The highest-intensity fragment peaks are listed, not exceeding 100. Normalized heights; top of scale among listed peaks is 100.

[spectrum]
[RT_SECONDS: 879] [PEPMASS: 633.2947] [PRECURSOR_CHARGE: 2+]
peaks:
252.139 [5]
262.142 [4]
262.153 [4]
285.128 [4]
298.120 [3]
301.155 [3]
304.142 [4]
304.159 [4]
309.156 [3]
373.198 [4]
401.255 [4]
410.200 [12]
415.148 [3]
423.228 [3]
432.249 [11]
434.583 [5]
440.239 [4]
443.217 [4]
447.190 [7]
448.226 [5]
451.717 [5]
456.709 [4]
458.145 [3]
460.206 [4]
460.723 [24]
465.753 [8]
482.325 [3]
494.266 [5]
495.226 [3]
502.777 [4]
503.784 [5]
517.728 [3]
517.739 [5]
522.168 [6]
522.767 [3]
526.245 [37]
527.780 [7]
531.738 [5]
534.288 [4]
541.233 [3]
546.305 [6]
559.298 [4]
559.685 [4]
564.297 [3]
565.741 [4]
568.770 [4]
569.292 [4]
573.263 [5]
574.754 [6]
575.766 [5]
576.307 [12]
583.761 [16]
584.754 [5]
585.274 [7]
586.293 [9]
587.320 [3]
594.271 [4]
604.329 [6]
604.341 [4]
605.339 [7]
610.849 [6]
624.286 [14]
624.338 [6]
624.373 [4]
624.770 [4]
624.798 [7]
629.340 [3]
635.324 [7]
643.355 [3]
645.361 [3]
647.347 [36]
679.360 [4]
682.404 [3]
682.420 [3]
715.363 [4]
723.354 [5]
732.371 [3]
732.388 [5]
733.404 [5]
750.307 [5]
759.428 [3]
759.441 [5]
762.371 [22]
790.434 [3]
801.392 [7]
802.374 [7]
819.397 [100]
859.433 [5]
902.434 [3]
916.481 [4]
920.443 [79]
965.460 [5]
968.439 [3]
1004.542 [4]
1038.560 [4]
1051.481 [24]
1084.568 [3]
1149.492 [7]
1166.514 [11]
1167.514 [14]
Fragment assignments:
- y2, 304.159
- y7(2+), 410.200
- y3, 432.249
- b4, 447.190
- y8-H2O(2+), 451.717
- y8(2+), 460.723
- y9-NH3(2+), 517.728
- y9(2+), 526.245
- y4, 546.305
- y10-H2O(2+), 574.754
- y10(2+), 583.761
- p-H2O(2+), 624.286
- p-NH3(2+), 624.770
- y5-H2O, 629.340
- y5, 647.347
- y6, 762.371
- y7-H2O, 801.392
- y7-NH3, 802.374
- y7, 819.397
- y8-H2O, 902.434
- y8, 920.443
- y9, 1051.481
- y10-NH3, 1149.492
- y10, 1166.514
- y10+i, 1167.514
Candidate: VDMTGDTNKER
ID confidence: 99%
Modified residues: none | Chemical formula: C49H84N16O21S | Calculated mass: 1264.5718 Da | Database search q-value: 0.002 | Termini: one end was not made by the enzyme | Order not shown by the fragments: E10-R11

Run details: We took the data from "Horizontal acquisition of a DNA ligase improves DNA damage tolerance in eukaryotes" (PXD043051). The specimen is from Adineta vaga. Sample conditions: material: whole animal soluble protein extract. Protease for the digest: trypsin. The measurements were made on timsTOF Pro.